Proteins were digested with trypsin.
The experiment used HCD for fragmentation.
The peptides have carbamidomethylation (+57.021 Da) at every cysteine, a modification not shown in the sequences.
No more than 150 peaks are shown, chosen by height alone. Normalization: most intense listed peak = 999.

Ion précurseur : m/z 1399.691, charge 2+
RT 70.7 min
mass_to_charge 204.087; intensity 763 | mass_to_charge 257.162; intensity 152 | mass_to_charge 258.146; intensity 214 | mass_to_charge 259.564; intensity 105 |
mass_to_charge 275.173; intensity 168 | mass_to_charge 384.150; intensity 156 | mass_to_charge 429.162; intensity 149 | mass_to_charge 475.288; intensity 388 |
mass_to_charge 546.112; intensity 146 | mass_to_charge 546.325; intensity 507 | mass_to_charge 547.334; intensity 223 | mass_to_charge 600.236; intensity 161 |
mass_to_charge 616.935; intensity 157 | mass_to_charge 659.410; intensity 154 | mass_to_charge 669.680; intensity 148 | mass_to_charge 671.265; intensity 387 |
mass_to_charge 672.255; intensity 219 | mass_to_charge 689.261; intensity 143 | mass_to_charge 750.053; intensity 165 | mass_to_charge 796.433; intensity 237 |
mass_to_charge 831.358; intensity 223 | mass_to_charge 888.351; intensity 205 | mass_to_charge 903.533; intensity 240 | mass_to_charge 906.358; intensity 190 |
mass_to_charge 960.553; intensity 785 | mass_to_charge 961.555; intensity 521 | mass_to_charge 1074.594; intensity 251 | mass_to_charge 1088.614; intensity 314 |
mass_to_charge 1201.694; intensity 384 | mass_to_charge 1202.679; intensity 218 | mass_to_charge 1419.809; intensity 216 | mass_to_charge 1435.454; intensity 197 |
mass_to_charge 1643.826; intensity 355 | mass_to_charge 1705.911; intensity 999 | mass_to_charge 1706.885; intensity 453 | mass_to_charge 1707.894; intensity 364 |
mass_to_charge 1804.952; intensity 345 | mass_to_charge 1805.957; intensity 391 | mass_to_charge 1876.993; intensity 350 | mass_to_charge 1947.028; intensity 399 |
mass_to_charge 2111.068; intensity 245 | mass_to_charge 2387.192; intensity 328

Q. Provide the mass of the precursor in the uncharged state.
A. The neutral mass is 2797.367 Da, from (m/z − 1.00728) × 2.

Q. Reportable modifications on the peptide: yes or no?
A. None to report.

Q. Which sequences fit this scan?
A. NGTETDAYAAVGDNAFLQGPFIATVQK
Match confidence: secure
Other candidates: none found

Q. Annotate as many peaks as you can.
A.
y2-H2O: 257.162
y2-NH3: 258.146
y2: 275.173
b4-H2O: 384.150
y4: 475.288
y5: 546.325
y6: 659.410
b7-H2O: 671.265
b7-NH3: 672.255
y8: 903.533
b9-NH3: 906.358
y9: 960.553
y9 iso1: 961.555
y10: 1088.614
y11: 1201.694
y13: 1419.809
y16: 1705.911
y17: 1804.952
y17 iso1: 1805.957
y19: 1947.028

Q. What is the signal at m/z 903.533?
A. Peak m/z 903.533 -> y8: the last 8 residues (PFIATVQK), charge 1+.

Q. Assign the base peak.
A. m/z 1705.911 is identified as y16, representing the last 16 residues (GDNAFLQGPFIATVQK), charge 1+.

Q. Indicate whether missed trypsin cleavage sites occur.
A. No missed cleavages.